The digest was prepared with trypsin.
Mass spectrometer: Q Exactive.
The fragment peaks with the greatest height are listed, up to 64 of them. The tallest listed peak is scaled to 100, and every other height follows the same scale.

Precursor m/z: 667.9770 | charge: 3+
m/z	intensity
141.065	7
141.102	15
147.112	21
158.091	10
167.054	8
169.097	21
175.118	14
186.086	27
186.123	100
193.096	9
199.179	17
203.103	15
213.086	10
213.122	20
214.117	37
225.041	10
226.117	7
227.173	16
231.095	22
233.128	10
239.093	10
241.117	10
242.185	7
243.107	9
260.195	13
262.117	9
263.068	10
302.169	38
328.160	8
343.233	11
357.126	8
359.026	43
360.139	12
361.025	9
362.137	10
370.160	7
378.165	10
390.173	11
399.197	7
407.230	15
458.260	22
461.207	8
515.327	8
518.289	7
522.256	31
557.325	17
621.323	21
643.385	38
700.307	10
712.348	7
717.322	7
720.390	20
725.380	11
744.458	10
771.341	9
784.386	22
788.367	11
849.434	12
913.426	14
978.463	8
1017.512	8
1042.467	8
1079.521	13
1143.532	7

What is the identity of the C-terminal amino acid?
It is lysine (K).

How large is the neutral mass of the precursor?
From (m/z − 1.00728) × 3 we get 2000.909 Da.

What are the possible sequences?
NVNAGFNAATEEYVDM(+15.99)IK
Conf.: secure, 99%

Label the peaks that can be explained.
ion	m/z
y1 +K	147.112
y2 +I	260.195
y3 +M(+15.99)	407.230
y4 +D	522.256
y5 +V	621.323
y6 +Y	784.386
y7 +E	913.426
y8 +E	1042.467
b2 +NV	214.117
b3 +N	328.160
b4 +A	399.197
b7 +GFN	717.322
b8 +A	788.367
y2-H2O	242.185
y3-CH4SO	343.233
y4-CH4SO	458.260
y5-CH4SO	557.325
y6-CH4SO	720.390
y7-CH4SO	849.434
y9-CH4SO	1079.521
b7-NH3	700.307
b8-NH3	771.341
a2	186.123
int NAG	243.107
int TEE	360.139
int VDM(+15.99)	362.137
int YVD	378.165
int NAGF	390.173

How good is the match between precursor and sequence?
With a calculated m/z of 667.9789, the error comes to -2.9 ppm.

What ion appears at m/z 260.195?
At m/z 260.195 the ion is y2, which denotes the last 2 residues (IK), charge 1+.

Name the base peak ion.
The peak at m/z 186.123 belongs to a2, i.e. the first 2 residues (NV), charge 1+, minus CO.

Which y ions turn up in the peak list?
y1, y2, y3, y4, y5, y6, y7 and y8.